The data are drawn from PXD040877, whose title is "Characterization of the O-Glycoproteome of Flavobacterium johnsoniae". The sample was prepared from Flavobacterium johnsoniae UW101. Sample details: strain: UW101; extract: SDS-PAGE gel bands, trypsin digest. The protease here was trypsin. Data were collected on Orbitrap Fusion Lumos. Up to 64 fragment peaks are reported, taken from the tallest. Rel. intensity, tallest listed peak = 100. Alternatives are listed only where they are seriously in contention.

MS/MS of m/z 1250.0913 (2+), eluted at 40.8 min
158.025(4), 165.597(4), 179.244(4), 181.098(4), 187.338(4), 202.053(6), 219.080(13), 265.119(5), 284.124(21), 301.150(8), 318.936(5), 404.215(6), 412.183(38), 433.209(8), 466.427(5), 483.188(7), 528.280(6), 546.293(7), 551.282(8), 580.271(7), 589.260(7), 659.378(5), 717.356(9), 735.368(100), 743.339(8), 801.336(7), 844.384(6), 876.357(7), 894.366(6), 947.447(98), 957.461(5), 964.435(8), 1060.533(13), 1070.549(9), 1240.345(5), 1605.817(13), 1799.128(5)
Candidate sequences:
#1 AM[+15.9949]YTPGEQPAYTLIPDPSFEQK | high
Mods: oxidation on M2
Calculated mass: 2498.1675 Da
Error: +0.2 ppm
Intensity explained: 79%
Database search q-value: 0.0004
Taxon: Flavobacterium johnsoniae
Observed mass: 2498.168 Da
Peptide ends: one end was not made by the enzyme
Matched peaks:
735.37: y6+
947.45: y8+
412.18: int(PGEQ)
284.12: int(PGE)
219.08: b2+
1060.53: y9+
1605.82: y14+
717.36: y6-H2O+
433.21: int(PAYT)
551.28: y4+
546.29: int(PAYTL)
580.27: int(PGEQPA)
483.19: b4+
589.26: int(PSFEQ)
876.36: b8-H2O+
894.37: b8+
404.22: y3+
659.38: int(PAYTLI)
265.12: int(YT)